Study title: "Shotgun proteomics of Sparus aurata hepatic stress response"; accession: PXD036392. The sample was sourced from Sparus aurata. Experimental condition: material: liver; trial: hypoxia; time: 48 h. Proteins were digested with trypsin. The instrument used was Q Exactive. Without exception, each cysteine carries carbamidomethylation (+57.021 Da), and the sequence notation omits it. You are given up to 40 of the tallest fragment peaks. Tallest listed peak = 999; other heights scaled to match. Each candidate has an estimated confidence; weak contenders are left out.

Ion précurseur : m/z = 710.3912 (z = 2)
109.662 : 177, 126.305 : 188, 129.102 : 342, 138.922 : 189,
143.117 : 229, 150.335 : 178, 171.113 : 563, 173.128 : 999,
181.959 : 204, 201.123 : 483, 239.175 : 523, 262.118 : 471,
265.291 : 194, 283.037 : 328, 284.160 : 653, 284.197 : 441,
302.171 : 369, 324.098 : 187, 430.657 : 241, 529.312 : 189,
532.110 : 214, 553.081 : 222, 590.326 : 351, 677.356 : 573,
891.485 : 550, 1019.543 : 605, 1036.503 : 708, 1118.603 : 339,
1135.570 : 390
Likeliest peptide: SITVQTISGTGSLR
Match probability: 0.90
Alternative assignments: none in contention
Modified residues: none | Elemental formula: C59H106N18O22 | Calculated monoisotopic mass: 1418.7729 Da | Intensity explained: 44% | Cleavages seen: 6 of 13 | Taxon: Sparus aurata | Stretches of unproven order: S1-I2, T6-I7, G9-R14
Peaks accounted for:
109.662 : 177 = n/a, 126.305 : 188 = n/a, 129.102 : 342 = n/a, 138.922 : 189 = n/a,
143.117 : 229 = n/a, 150.335 : 178 = n/a, 171.113 : 563 = n/a, 173.128 : 999 = a2,
181.959 : 204 = n/a, 201.123 : 483 = b2, 239.175 : 523 = n/a, 262.118 : 471 = n/a,
265.291 : 194 = n/a, 283.037 : 328 = n/a, 284.160 : 653 = b3-H2O, 284.197 : 441 = n/a,
302.171 : 369 = b3, 324.098 : 187 = n/a, 430.657 : 241 = n/a, 529.312 : 189 = n/a,
532.110 : 214 = n/a, 553.081 : 222 = n/a, 590.326 : 351 = y6, 677.356 : 573 = y7,
891.485 : 550 = y9, 1019.543 : 605 = y10, 1036.503 : 708 = n/a, 1118.603 : 339 = y11,
1135.570 : 390 = n/a